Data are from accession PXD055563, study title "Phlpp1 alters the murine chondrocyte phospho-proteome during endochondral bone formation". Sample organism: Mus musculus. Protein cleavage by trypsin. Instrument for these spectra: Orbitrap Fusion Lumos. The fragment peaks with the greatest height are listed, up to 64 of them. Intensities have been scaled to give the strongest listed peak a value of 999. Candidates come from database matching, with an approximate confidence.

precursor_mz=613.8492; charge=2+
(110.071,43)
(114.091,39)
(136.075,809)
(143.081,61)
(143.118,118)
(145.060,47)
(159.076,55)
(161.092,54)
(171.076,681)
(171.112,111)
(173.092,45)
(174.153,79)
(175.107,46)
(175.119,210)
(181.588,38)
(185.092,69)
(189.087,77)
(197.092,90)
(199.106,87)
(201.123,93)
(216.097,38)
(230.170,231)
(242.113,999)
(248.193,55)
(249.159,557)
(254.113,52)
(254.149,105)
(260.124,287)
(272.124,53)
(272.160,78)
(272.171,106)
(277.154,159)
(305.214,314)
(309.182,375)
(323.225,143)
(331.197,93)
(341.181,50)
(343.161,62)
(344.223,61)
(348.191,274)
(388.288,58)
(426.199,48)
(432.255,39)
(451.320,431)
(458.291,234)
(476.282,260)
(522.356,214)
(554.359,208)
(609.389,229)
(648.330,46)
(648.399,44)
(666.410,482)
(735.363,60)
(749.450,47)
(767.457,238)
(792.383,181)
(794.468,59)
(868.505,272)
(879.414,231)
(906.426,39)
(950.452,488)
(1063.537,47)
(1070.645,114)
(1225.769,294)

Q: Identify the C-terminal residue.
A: Lysine, i.e. K.

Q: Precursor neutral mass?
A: Evaluating 2 × (m/z − 1.00728) gives 1225.684 Da.

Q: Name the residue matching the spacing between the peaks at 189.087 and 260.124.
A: Subtraction gives 71.037, which matches the residue mass of alanine (A) (71.037).

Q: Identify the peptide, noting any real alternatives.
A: STAVTTGSAK[TMTpro] (99%)

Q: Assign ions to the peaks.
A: 161.092: a2, 171.076: b2-H2O, 189.087: b2, 216.097: GSA internal, 242.113: b3-H2O, 254.149: TAV-H2O internal, 260.124: b3, 272.160: TAV internal, 305.214: whole tag, 341.181: b4-H2O, 451.320: y1, 522.356: y2, 609.389: y3, 648.399: y4-H2O, 666.410: y4, 749.450: y5-H2O, 767.457: y5, 868.505: y6

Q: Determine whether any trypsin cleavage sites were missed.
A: None.

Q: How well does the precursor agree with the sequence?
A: Referenced to the computed m/z of 613.8492, the error is 0.0 ppm.

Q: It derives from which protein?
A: RNA-binding protein Raly (Raly, Q64012), residues 170 to 179.

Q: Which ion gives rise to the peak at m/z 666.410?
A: m/z 666.410 corresponds to y4, i.e. the last 4 residues (GSAK), charge 1+.